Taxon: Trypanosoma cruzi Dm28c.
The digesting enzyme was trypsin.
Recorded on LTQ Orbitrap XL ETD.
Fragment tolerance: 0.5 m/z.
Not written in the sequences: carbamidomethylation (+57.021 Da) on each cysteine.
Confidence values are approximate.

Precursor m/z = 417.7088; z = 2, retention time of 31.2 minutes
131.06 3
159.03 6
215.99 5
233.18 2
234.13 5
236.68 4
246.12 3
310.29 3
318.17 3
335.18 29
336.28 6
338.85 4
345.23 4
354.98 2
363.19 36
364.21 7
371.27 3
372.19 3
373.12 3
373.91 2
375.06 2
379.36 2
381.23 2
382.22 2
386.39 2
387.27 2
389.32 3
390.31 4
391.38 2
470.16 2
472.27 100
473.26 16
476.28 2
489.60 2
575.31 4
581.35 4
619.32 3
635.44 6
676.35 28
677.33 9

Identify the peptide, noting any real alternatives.
1. SAGFPEAR | secure

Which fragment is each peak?
131.06,a2+
159.03,b2+
215.99,b3+
236.68,y4++
246.12,y2+
310.29,y5++
335.18,a4+
345.23,b4-H2O+
363.19,b4+
364.21,b4+ 13C
375.06,y3+
472.27,y4+
473.26,y4+ 13C
619.32,y5+
676.35,y6+
677.33,y6+ 13C

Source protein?
Mitochondrial processing peptidase (TCDM_08441, V5BGV2), residues 130 to 137.

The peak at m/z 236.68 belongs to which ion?
m/z 236.68 is assigned as y4++, that is, the last 4 residues (PEAR), charge 2+.

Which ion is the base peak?
m/z 472.27 is labelled y4+, which refers to the last 4 residues (PEAR), charge 1+.